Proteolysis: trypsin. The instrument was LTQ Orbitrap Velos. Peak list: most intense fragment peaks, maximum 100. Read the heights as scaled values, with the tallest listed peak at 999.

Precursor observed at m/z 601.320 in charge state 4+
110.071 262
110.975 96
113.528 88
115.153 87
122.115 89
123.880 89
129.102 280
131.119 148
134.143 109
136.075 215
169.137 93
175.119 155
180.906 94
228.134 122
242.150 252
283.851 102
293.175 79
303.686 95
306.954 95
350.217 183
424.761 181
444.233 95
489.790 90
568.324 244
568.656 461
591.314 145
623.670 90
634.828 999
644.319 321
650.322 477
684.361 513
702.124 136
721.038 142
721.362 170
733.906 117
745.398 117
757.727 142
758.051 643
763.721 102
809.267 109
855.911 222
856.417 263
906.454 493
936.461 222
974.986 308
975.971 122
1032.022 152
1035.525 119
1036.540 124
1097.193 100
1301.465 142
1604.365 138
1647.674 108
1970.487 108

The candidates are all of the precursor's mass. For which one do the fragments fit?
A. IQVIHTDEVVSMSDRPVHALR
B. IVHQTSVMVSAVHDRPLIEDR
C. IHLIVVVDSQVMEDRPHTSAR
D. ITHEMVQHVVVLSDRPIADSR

A, that is, IQVIHTDEVVSMSDRPVHALR. Matching the b and y ions to the spectrum gives 14 for A, 3 for B, 3 for C and 3 for D.

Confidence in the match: 99%
Ions assigned:
mz,ion
175.119,y1
424.761,y7++
591.314,y10++
634.828,y11++
684.361,y12++
733.906,y13++
906.454,y16++
974.986,y17++
650.322,y17+++
721.038,y19+++
763.721,y20+++
242.150,b2
936.461,b8
855.911,b15++
228.134,int. QV
350.217,int. VIH
110.071,imm. H
856.417,b15++ isotope